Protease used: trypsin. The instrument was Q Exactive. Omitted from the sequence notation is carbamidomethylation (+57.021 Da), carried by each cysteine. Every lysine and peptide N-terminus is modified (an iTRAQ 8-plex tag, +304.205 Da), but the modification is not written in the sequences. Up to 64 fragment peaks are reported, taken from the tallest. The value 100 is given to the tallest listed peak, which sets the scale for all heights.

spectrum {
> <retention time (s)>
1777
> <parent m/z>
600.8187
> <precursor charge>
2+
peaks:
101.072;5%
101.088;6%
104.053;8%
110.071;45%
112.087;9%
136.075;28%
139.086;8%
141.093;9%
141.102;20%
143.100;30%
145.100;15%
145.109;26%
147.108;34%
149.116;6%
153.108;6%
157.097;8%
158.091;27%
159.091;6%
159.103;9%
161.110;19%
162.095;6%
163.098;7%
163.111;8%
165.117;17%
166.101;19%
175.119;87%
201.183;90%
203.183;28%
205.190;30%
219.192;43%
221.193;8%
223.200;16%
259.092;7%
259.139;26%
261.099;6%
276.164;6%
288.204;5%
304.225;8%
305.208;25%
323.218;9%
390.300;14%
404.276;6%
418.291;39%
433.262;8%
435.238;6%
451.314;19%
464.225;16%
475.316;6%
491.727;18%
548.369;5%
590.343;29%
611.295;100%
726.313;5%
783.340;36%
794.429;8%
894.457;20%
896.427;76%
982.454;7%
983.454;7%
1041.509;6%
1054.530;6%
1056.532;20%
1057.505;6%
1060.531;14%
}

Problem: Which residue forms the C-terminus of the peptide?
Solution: That is arginine (R).

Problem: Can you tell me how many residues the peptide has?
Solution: It has 8 residues.

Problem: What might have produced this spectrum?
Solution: IGDFGMTR
Est. probability: 99%

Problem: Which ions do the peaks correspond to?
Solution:
  104.053 immonium M
  112.087 immonium R-NH3
  158.091 y(1)-NH3
  175.119 y(1)
  259.139 y(2)-NH3
  276.164 y(2)
  305.208 whole tag
  390.300 a(1)
  418.291 b(1)
  464.225 y(4)
  475.316 b(2)
  590.343 b(3)
  611.295 y(5)
  726.313 y(6)
  783.340 y(7)
  794.429 b(5)

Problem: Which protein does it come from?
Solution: Tyrosine-protein kinase receptor (A0A0K0QRF3), residues 1148 to 1155 (other genes whose proteins hold it: 2).

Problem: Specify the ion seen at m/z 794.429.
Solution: m/z 794.429 is assigned as b(5), that is, the first 5 residues (IGDFG), charge 1+.

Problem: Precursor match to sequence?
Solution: The computed m/z is 600.8211; the error is therefore -3.9 ppm.